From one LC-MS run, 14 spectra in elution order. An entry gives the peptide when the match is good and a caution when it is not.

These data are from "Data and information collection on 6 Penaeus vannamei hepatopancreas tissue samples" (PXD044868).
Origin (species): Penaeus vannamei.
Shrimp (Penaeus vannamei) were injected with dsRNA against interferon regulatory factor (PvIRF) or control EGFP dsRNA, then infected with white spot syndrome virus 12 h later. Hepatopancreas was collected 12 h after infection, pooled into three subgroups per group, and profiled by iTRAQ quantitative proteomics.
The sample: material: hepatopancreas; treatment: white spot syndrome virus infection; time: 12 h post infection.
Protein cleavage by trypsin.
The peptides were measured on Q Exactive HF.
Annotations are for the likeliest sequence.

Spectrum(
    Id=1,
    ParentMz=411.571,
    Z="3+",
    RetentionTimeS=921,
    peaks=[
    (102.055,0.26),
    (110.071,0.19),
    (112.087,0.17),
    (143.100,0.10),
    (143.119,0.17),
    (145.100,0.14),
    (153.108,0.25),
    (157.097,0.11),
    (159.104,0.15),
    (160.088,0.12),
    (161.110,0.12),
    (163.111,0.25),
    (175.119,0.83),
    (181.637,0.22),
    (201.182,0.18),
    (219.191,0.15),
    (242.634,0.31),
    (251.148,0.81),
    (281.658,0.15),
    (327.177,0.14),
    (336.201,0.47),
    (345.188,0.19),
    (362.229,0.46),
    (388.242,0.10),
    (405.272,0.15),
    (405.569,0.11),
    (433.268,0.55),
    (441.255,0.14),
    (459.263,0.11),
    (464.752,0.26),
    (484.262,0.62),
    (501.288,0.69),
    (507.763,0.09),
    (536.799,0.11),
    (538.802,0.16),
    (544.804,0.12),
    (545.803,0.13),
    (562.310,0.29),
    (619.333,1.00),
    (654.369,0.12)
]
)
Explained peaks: y1 +R (175.119) | y3 +GR (388.242) | y4 +P(ox) (501.288) | y4++ (251.148) | y6++ +GL (336.201) | b1 +(itraq8)-G (362.229) | b2 +A (433.268) | b3 +E (562.310) | b4 +G (619.333) | y4-NH3 (484.262) | y4-NH3++ (242.634) | y6-NH3 (654.369) | a2 (405.272) | prec-H2O+++ (405.569) | int. P(ox)GR (327.177) | immonium E (102.055) | immonium R-NH3 (112.087)
Peptide call: (itraq8)-GAEGLP(ox)GRR [0.90]
Intensity explained: 66%
Bonds covered: 7 of 8
Order not shown by the fragments: G7-R8

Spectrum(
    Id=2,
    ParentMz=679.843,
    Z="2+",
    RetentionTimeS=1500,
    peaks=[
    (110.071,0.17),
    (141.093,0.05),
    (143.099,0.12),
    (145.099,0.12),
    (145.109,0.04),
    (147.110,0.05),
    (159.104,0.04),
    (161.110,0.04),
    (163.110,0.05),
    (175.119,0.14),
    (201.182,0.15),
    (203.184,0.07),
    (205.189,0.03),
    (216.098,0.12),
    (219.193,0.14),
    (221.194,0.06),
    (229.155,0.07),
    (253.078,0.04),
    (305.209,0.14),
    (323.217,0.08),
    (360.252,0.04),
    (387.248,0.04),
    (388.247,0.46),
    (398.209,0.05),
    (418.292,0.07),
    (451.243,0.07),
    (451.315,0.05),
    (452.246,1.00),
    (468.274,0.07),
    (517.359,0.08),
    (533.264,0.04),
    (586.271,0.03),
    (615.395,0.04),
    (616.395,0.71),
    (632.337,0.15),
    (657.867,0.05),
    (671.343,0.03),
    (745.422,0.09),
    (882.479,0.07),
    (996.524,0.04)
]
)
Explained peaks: y1 +R (175.119) | y4 +QTE (533.264) | y5 +V (632.337) | y6 +I (745.422) | y7 +H (882.479) | y8 +N (996.524) | b2 +TN (216.098) | immonium H (110.071)
Peptide call: TNFNHIVQTER [0.99]
Intensity explained: 17%
Bonds covered: 7 of 10
Order not shown by the fragments: T1-N2, Q8-E10

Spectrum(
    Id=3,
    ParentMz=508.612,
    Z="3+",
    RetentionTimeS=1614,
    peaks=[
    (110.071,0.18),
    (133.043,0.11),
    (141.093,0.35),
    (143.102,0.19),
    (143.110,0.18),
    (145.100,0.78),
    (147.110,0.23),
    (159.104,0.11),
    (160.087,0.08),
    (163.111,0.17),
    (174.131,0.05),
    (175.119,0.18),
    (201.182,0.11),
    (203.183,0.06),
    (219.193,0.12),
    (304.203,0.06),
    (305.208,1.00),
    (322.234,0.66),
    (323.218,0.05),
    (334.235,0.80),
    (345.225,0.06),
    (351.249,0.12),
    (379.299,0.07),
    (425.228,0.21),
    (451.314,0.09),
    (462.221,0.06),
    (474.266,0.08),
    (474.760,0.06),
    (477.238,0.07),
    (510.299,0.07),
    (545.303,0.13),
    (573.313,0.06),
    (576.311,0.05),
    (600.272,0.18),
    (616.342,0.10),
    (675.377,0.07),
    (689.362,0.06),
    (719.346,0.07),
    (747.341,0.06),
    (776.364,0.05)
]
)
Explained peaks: y1 +R (175.119) | y4 +TSN (477.238) | y5 +V (576.311) | y6 +V (675.377) | b4++ (425.228) | b5++ +V (474.760) | immonium C(cam) (133.043)
Peptide call: (itraq8)-RLC(cam)DVVTSNR [0.70]

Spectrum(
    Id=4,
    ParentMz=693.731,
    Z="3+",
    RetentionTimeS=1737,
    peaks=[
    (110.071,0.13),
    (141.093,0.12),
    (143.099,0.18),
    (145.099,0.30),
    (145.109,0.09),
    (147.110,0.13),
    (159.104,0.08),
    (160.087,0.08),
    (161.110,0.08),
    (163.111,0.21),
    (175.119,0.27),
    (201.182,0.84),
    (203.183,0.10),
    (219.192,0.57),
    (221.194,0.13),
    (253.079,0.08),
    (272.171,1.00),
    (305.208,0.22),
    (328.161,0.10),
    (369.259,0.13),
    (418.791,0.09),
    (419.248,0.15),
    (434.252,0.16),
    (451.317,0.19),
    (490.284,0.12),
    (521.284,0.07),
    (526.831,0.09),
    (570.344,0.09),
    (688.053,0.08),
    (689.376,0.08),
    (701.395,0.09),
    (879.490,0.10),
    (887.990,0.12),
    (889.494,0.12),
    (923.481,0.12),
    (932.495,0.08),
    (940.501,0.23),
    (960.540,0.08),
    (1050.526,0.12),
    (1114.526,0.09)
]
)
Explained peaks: y9 (940.501) | b1 +(itraq8)-E (434.252) | b2 +S (521.284) | b5++ +VSK(itraq8) (570.344) | y9-NH3 (923.481) | b4-H2O (689.376) | prec-NH3+++ (688.053)
Peptide call: (itraq8)-ESVSK(itraq8)PAVMRPGVN [0.60]

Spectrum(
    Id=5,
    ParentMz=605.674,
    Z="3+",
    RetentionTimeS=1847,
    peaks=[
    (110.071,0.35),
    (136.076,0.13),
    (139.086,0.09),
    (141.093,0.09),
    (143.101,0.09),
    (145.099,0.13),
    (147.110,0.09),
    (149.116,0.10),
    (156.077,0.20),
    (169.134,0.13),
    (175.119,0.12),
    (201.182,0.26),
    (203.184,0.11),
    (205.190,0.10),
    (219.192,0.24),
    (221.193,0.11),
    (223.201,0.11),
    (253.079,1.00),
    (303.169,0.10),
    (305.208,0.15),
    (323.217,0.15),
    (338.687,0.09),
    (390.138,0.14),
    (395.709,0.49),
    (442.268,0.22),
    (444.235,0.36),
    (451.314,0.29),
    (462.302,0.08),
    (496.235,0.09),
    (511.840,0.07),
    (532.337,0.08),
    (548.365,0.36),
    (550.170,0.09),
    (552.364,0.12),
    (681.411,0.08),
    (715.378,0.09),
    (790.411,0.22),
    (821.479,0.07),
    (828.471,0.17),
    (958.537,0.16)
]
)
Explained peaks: y1 +K(itraq8) (451.314) | y2 +T (552.364) | y3 +E (681.411) | y4 +F (828.471) | b1 +(itraq8)-H (442.268) | b2++ +Y (303.169) | b3++ +A (338.687) | b4 +N (790.411) | b4++ (395.709) | b5++ +P (444.235) | immonium H (110.071) | immonium Y (136.076)
Peptide call: (itraq8)-HYANPVFETK(itraq8) via the M+1 peak [0.99]
Intensity explained: 37%
Bonds covered: 9 of 9
Order not shown by the fragments: none

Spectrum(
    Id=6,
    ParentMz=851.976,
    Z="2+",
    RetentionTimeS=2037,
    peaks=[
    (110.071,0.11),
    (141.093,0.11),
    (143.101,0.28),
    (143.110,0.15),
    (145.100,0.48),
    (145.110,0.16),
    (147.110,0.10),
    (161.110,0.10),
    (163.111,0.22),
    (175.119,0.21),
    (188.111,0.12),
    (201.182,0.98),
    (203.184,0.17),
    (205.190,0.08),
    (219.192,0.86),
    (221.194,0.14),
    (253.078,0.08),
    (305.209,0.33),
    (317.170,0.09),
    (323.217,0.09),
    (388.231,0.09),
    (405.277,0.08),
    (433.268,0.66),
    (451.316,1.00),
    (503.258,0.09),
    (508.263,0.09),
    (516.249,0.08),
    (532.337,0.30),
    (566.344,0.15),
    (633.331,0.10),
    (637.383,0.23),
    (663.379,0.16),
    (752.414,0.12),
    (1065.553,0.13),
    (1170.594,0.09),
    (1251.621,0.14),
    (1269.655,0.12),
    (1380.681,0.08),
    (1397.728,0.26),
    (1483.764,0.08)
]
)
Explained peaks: y1 +K(itraq8) (451.316) | y2 +D (566.344) | y3 +A (637.383) | y4 +D (752.414) | y8 (1170.594) | y9 +V (1269.655) | b1 +(itraq8)-Q (433.268) | b2 +V (532.337) | b3 +M (663.379) | b7 (1065.553) | b9 +AD (1251.621) | a1 (405.277) | whole tag (305.209)
Peptide call: (itraq8)-QVMSSLDADK(itraq8) via the M+1 peak [0.99]
Intensity explained: 39%
Bonds covered: 7 of 9
Order not shown by the fragments: S4-L6

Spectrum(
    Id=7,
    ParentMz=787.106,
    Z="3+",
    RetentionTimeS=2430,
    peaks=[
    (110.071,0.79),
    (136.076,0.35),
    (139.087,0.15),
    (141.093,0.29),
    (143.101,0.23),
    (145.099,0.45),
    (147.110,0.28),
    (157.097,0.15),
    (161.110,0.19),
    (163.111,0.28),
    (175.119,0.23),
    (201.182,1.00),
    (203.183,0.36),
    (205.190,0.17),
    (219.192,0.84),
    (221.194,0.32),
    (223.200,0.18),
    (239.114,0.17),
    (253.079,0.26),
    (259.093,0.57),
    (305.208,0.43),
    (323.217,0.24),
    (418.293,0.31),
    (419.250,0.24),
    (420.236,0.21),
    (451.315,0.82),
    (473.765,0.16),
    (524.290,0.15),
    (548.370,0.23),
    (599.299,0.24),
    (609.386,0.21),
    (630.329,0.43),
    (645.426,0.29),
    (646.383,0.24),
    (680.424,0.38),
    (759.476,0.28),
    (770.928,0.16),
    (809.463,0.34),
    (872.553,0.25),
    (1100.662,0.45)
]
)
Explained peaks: y1 +K(itraq8) (451.315) | y3 +SA (609.386) | y4 +A (680.424) | y5 +E (809.463) | y6++ +H (473.765) | y7++ +T (524.290) | y9++ +PD (630.329) | b1 +(itraq8)-N (419.250) | b3 +LN (646.383) | b5 +LI (872.553) | b7 +ID (1100.662) | immonium H (110.071)
Peptide call: (itraq8)-NLNLIIDPDTHEASAK(itraq8) [0.99]
Intensity explained: 34%
Bonds covered: 10 of 15
Order not shown by the fragments: L2-N3, I6-D7, P8-D9, S14-A15

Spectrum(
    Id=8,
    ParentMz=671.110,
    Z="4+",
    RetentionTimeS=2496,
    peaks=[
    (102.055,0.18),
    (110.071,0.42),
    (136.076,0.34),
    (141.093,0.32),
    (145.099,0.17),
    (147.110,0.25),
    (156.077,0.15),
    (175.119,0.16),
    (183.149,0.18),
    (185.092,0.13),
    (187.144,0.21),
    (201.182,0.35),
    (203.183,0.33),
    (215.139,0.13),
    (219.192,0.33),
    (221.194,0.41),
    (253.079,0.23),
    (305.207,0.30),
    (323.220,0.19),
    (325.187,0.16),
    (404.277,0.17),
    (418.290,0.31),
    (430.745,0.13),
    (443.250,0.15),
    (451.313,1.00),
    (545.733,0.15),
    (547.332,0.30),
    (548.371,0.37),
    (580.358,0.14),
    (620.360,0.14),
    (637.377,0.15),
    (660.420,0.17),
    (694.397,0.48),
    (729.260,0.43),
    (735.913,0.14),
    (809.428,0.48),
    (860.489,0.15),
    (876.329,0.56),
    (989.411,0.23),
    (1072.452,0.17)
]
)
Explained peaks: y1 +K(itraq8) (451.313) | y5 (860.489) | y5++ (430.745) | y6+++ +I (325.187) | b1 +(itraq8)-I (418.290) | b2 +E (547.332) | b3 +I (660.420) | y9-NH3++ (620.360) | immonium E (102.055) | immonium H (110.071) | whole tag (305.207)
Peptide call: (itraq8)-IEITTM(ox)EDDGVLAIHANSK(itraq8) [0.50]

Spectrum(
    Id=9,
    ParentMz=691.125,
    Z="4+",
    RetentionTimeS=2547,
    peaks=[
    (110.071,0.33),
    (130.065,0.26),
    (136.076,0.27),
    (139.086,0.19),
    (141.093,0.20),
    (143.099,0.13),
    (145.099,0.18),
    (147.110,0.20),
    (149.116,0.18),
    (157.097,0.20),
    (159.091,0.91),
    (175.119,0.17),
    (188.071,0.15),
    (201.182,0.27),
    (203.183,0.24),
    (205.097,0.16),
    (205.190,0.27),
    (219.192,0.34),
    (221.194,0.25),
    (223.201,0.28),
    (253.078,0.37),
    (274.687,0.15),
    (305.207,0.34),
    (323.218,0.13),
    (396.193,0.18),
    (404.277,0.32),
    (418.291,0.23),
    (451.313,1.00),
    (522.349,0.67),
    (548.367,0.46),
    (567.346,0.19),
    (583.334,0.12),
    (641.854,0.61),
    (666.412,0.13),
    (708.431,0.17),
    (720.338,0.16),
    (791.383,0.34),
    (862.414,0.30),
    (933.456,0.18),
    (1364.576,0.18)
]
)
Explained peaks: -
Peptide call: unknown

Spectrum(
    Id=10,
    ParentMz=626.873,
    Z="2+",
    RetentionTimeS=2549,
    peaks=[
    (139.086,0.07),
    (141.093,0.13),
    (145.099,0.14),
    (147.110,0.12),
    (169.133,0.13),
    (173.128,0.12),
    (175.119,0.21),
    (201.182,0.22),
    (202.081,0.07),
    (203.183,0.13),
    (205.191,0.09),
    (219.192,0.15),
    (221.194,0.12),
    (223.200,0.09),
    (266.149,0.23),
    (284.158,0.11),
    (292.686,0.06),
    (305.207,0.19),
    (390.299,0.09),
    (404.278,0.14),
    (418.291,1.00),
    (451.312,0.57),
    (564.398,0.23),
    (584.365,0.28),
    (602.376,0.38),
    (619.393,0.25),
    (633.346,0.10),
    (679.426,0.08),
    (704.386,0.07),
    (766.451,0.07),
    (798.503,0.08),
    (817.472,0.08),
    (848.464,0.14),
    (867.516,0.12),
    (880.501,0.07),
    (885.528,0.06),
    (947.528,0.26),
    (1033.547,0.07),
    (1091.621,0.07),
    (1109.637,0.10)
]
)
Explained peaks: y1 +R (175.119) | y5 (619.393) | y7 +ND (848.464) | b1 +(itraq8)-V (404.278) | b3 +ND (633.346) | b4 +A (704.386) | b5 +L (817.472)
Peptide call: (itraq8)-VNDALFIR via the M+1 peak [0.95]
Intensity explained: 15%
Bonds covered: 5 of 7
Order not shown by the fragments: N2-D3, F6-I7

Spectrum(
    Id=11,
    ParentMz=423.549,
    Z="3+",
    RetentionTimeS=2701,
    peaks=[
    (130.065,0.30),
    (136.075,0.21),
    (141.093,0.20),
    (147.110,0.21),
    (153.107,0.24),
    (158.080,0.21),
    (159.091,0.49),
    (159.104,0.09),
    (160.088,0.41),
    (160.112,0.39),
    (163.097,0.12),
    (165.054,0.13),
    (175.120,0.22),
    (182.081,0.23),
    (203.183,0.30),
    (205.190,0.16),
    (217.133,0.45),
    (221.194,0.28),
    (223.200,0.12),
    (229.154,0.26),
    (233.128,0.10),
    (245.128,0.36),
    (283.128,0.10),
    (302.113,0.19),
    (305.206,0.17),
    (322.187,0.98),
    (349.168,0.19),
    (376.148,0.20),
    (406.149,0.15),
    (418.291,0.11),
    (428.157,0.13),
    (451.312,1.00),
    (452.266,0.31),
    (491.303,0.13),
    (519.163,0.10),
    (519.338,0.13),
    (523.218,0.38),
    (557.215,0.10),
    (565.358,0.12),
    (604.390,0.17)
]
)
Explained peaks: -
Peptide call: none found

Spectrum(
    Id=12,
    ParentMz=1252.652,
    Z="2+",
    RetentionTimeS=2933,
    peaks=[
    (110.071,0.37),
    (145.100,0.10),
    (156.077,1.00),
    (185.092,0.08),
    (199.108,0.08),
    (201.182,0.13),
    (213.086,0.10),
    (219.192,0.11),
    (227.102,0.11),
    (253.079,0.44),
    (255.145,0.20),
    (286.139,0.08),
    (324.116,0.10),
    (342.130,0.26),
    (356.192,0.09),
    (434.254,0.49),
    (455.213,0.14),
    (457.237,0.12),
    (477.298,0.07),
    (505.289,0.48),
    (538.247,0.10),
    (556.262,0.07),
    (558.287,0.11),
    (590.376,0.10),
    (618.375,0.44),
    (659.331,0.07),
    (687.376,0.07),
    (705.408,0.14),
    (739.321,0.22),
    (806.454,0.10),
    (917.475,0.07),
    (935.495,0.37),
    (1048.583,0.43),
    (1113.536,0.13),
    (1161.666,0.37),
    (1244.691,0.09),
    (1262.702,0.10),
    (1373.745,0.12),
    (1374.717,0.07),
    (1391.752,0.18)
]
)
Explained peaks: y1 +H (156.077) | y2 +V (255.145) | y3 +T (356.192) | y4 +T (457.237) | y5 +T (558.287) | y6 +T (659.331) | y10 (1113.536) | b1 +(itraq8)-E (434.254) | b2 +A (505.289) | b3 +I (618.375) | b4 +S (705.408) | b5 +T (806.454) | b6 +E (935.495) | b7 +L (1048.583) | b8 +I (1161.666) | b9 +T (1262.702) | b10 +E (1391.752) | b6-H2O (917.475) | b9-H2O (1244.691) | b10-H2O (1373.745) | a2 (477.298) | a3 (590.376) | int. PD-CO (185.092) | int. EP-CO (199.108) | int. PD (213.086) | int. EP (227.102) | int. EPD-H2O (324.116) | int. EPD (342.130) | int. PDEL (455.213) | int. PDELT (556.262) | immonium H (110.071)
Peptide call: (itraq8)-EAISTELITEPDELTTTTVH [0.99]
Intensity explained: 83%
Bonds covered: 16 of 19
Order not shown by the fragments: P11-L14

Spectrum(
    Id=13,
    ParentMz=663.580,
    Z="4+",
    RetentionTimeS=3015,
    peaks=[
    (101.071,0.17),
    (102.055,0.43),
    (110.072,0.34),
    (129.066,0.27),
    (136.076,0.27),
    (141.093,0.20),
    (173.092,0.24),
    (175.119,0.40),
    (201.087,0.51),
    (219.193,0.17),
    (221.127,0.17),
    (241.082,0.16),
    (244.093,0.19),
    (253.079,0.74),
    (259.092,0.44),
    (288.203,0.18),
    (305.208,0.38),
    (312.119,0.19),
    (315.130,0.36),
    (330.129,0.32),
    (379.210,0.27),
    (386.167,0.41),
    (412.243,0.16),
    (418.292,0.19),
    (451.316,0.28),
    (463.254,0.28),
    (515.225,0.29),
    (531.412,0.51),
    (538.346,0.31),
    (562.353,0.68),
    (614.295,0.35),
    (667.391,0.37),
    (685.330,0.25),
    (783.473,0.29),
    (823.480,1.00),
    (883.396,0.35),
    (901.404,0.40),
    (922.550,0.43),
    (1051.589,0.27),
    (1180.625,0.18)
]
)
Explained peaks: y1 +R (175.119) | y2 +L (288.203) | y4 +HL (538.346) | y5 +E (667.391) | y7 +GV (823.480) | y7++ (412.243) | y8 +V (922.550) | y9 +E (1051.589) | y10 +E (1180.625) | b4 (515.225) | b5 +V (614.295) | b6 +A (685.330) | b8 +SE (901.404) | b8-H2O (883.396) | a2 (221.127) | int. GA-CO (101.071) | int. GA (129.066) | int. AE-CO (173.092) | int. AE (201.087) | int. EE-H2O (241.082) | int. EE (259.092) | int. AEE-H2O (312.119) | int. AEE (330.129) | immonium E (102.055) | immonium H (110.072)
Peptide call: TFEHVASEIGAEEAEEVGVEHLLR [0.99]
Intensity explained: 61%
Bonds covered: 12 of 23
Order not shown by the fragments: T1-H4, S7-E8, I9-A14, G18-V19, H21-L22

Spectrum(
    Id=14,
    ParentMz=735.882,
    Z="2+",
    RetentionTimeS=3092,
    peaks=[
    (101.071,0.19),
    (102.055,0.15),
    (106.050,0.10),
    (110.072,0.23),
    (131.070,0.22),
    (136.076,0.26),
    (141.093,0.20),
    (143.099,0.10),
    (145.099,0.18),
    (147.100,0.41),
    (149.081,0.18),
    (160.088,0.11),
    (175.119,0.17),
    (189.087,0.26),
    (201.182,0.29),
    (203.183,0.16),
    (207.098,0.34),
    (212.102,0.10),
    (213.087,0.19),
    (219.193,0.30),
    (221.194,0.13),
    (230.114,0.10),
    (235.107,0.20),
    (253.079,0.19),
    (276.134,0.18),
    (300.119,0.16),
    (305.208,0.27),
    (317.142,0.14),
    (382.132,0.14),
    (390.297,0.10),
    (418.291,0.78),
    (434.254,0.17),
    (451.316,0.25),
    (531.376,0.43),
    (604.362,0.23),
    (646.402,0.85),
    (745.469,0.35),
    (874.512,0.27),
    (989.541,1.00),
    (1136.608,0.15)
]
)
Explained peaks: y1 +S (106.050) | y2 +T (207.098) | b1 +(itraq8)-L (418.291) | b2 +I (531.376) | b3 +D (646.402) | b4 +V (745.469) | b5 +E (874.512) | b6 +D (989.541) | b7 +F (1136.608) | y2-H2O (189.087) | y3-H2O (317.142) | a1 (390.297) | int. QT-H2O (212.102) | int. QT (230.114) | int. FQ (276.134) | immonium Q (101.071) | immonium E (102.055) | whole tag (305.208)
Peptide call: (itraq8)-LIDVEDFQTS [0.99]
Intensity explained: 56%
Bonds covered: 9 of 9
Order not shown by the fragments: none